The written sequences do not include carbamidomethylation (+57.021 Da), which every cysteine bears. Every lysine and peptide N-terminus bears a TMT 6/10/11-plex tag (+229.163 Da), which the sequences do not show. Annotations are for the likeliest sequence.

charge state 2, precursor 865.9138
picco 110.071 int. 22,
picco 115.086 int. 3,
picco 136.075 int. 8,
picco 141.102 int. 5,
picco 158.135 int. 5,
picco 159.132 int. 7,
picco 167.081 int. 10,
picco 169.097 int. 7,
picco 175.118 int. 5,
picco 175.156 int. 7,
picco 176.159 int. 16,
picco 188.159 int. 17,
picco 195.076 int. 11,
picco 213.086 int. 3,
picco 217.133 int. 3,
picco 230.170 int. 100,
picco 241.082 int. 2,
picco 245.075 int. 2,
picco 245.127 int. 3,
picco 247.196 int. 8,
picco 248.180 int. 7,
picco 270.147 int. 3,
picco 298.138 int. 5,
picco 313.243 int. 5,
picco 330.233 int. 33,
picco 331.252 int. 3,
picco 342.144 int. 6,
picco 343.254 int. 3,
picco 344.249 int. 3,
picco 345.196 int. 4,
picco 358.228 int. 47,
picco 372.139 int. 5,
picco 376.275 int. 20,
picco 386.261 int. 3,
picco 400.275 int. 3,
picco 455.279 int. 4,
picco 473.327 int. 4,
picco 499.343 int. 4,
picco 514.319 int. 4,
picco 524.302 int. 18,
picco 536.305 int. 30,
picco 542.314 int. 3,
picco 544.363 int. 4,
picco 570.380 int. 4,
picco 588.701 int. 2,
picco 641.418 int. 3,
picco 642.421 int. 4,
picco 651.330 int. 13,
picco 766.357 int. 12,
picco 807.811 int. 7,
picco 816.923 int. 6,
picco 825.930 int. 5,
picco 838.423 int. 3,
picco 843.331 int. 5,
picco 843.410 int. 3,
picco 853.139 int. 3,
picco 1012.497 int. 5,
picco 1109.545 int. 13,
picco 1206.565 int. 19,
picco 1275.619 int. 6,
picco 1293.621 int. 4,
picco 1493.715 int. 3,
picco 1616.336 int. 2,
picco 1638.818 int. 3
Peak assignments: 230.17 is cleaved tag, 358.23 is b1, 330.23 is a1, 536.31 is y2, 376.28 is y1, 524.30 is b3-H3PO4, 651.33 is y3, 1109.55 is y7, 766.36 is y4, 1275.62 is y9-H3PO4, 816.92 is precursor-H3PO4^2+, 1012.50 is y6, 455.28 is b2
Matches:
1) QPS[+79.9663]PFVDDCK: very high
PTMs: phosphorylation on S3
Chemical formula: C67[13C]8H118N15[15N]2O25PS
Precursor mass error: -1.3 ppm
Share of listed intensity explained: 52%
Backbone bonds with an ion: 8 of 9
Taxon: Homo sapiens

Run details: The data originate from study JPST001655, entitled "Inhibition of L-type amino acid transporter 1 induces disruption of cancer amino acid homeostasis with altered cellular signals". Organism of origin: Homo sapiens. Phosphoproteomics of three human biliary tract cancer cell lines treated briefly with the LAT1 inhibitor JPH203 versus untreated controls. Cells were treated for 15 or 30 minutes to find immediate phosphorylation signaling changes. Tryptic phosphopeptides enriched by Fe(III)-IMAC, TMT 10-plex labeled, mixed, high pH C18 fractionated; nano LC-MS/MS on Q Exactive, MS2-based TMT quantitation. Sample details: material: biliary tract cancer cells; strain: KKU-055; time: 30 min; extract: Fe(III)-IMAC phosphopeptide enrichment. The digest was prepared with trypsin. Measurements were performed with Q Exactive as the instrument.